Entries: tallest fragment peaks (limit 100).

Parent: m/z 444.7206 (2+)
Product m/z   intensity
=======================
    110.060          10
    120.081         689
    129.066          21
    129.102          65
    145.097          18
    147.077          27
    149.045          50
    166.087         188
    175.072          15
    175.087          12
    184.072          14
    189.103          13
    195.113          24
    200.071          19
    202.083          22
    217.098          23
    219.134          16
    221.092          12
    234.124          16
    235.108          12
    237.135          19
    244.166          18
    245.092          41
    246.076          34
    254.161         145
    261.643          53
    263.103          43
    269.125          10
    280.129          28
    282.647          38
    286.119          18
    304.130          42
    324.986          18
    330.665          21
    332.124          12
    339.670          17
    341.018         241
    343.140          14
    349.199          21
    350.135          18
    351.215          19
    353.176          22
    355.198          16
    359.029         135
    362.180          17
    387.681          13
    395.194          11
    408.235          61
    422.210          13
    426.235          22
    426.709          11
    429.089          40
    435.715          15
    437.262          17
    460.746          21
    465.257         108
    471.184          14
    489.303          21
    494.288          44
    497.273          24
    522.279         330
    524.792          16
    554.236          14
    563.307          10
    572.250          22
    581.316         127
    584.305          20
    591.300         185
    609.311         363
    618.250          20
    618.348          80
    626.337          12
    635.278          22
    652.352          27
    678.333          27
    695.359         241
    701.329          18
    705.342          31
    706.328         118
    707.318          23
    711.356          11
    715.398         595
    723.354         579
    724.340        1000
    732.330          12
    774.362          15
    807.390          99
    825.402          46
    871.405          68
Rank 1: RPPGGGSNF (confidence 99%)
Theoretical neutral mass: 887.4250 Da | Explained intensity: 52% | Bond coverage: 8 of 8 | Species: Homo sapiens | Residues whose order the peaks leave open: none
Ion assignments: 120.08 = immonium F | 166.09 = y1 | 184.07 = SN-H2O internal | 195.11 = PP internal | 202.08 = SN internal | 237.14 = b2-NH3 | 254.16 = b2 | 261.64 = b6(2+) | 263.10 = y2-NH3 | 269.13 = PGGG internal | 280.13 = y2 | 350.14 = y3-NH3 | 351.22 = b3 | 353.18 = b8-H2O(2+) | 362.18 = b8(2+) | 408.24 = b4 | 435.72 = p-H2O(2+) | 437.26 = a5 | 465.26 = b5 | 494.29 = a6 | 522.28 = b6 | 581.32 = a7 | 591.30 = b7-H2O | 609.31 = b7 | 618.25 = y7-NH3 | 635.28 = y7 | 695.36 = a8 | 705.34 = b8-H2O | 706.33 = b8-NH3 | 723.35 = b8 | 732.33 = y8

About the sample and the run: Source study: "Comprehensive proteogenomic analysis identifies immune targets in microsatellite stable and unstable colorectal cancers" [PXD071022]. The sample comes from Homo sapiens. The sample: material: primary tumor tissue (colon); clinical group: colorectal adenocarcinoma; extract: HLA class I peptides (W6/32 immunoprecipitation). The spectra come from peptides that were not subjected to protease digestion. Mass spectrometer: Orbitrap Ascend.